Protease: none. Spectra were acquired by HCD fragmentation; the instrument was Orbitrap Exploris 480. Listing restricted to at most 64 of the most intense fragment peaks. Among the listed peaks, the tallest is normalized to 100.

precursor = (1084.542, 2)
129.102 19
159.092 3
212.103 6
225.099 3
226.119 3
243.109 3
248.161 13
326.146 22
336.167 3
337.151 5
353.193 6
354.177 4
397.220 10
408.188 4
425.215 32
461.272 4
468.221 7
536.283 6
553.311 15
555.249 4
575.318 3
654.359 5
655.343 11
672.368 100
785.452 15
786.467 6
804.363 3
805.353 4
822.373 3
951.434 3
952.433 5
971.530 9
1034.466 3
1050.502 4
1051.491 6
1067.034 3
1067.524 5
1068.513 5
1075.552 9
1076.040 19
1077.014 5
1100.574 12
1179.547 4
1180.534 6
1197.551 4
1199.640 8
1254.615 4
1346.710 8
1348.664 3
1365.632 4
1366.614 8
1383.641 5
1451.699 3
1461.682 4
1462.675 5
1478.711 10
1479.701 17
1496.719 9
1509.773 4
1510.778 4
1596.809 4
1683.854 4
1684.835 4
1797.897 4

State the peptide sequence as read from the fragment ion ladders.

The precursor m/z of 1084.542 at charge 2+ translates to a neutral mass of 2167.069 Da.

y ladder from the C-terminus, baseline water + proton = 19.018:
y2 248.161: +229.143 = maybe K + T; order not shown
y4 461.272: +213.111 = maybe G + R, or N + V; order not shown
y5 575.318: +114.046 = N
y6 672.368: +97.050 = P
y7 785.452: +113.084 = L/I
y8 971.530: +186.078 = W
y9 1100.574: +129.044 = E
y10 1199.640: +99.066 = V
y11 1346.710: +147.070 = F
y12 1509.773: +163.063 = Y
y13 1596.809: +87.036 = S
y14 1683.854: +87.045 = S
y15 1797.897: +114.043 = N
From the last y ion to the whole peptide (MH+): 370.18 = a stretch of undetermined residues

The b series goes from the N-terminus, and its starting value is a proton (1.007):
b2 243.109: +242.102 = maybe N + Q; order not shown
b? 822.373: +579.264 = a stretch of undetermined residues
b? 1068.513: +246.140 = maybe F + V; order not shown
b? 1197.551: +129.038 = E
b? 1383.641: +186.090 = W
b? 1496.719: +113.078 = L/I

The complement of y 1797.897 lies 128.08 from b 243.109: K

So far the sequence reads [242.102 Da]KNSSYFVEWLPN[213.111 Da][229.143 Da], with masses in place of the unread parts. Mass does not tell L from I, so L stands for either.

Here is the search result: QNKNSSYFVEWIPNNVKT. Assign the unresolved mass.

- QN: calculated 242.102, observed 242.102
- NV: calculated 213.111, observed 213.111
- KT: calculated 229.143, observed 229.143
Whole peptide: calculated 2167.070 Da, measured 2167.069.

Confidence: 99%
Fragment ions:
ion	m/z
W immonium	159.092
internal PN	212.103
b2-18	225.099
b2	243.109
y2	248.161
internal PNN	326.146
b3-18	353.193
b3-17	354.177
internal PNNV	425.215
y4	461.272
b4-17	468.221
internal PNNVK	553.311
b5-17	555.249
y5	575.318
y6-18	654.359
y6-17	655.343
y6	672.368
y7	785.452
b7-18	804.363
b7-17	805.353
b7	822.373
b8-18	951.434
y8	971.530
b9-18	1050.502
b9-17	1051.491
b9	1068.513
parent-17^2	1076.040
y9	1100.574
b10-18	1179.547
b10-17	1180.534
b10	1197.551
y10	1199.640
y11	1346.710
b11-18	1365.632
b11-17	1366.614
b11	1383.641
b12-18	1478.711
b12-17	1479.701
b12	1496.719
y12	1509.773
y12 isotope	1510.778
y13	1596.809
y14	1683.854
y15	1797.897